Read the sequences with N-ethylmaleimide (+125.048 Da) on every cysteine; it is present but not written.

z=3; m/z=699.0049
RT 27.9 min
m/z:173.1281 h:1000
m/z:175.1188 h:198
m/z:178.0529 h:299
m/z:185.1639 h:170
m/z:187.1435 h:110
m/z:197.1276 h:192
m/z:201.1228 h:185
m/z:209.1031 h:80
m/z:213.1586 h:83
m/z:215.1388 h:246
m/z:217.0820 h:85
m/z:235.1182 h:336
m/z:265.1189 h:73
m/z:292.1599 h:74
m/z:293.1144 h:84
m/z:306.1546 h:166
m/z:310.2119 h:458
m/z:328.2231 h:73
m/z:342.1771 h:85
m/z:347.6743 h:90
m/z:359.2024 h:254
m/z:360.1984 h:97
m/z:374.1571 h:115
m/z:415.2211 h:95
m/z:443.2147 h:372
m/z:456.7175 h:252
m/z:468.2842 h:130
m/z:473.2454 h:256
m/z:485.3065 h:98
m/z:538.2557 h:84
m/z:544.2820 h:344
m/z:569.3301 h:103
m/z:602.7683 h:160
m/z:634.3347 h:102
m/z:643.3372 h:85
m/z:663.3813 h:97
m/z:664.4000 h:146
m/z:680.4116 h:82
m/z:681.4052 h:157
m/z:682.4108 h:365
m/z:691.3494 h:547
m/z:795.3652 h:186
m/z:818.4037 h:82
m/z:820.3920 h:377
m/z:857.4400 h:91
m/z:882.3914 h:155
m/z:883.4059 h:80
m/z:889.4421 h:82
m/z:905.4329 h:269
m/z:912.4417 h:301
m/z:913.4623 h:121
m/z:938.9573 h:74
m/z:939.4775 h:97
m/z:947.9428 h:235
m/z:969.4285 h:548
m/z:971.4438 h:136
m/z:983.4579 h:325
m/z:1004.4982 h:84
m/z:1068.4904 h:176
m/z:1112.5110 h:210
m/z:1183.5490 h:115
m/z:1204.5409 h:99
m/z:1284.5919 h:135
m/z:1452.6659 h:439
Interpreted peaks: 173.1281 -> a2, 175.1188 -> y1, 197.1276 -> int. VP, 201.1228 -> b2, 209.1031 -> int. HA, 235.1182 -> int. PH, 265.1189 -> int. EY-CO, 293.1144 -> int. EY, 306.1546 -> int. PHA, 342.1771 -> y3-NH3, 359.2024 -> y3, 443.2147 -> int. PHAH, 473.2454 -> y4, 544.2820 -> y5, 691.3494 -> y6, 795.3652 -> y14++, 820.3920 -> y7, 947.9428 -> y17++, 983.4579 -> y8, 1284.5919 -> y11, 1452.6659 -> y13
Proposed peptide: TVPHAHPATAEYEFANPSR - secure
Elemental formula: C93H135N27O29 | Calculated mass: 2093.9919 Da | Bond coverage: 11 of 18 | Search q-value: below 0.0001 | Protein match: Heat shock protein beta-2 (Hspb2, O35878) | Residues: 5-23

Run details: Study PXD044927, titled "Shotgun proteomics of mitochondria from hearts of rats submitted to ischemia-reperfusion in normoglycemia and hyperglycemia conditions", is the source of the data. Sample organism: Rattus norvegicus. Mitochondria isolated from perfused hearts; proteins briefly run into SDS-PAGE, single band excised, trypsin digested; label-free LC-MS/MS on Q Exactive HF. Conditions of this sample: material: cardiac mitochondria; treatment: ex vivo ischemia-reperfusion; medium: hyperglycemic Krebs-Henseleit buffer. Protein cleavage by trypsin. Mass spectrometer used: Q Exactive HF.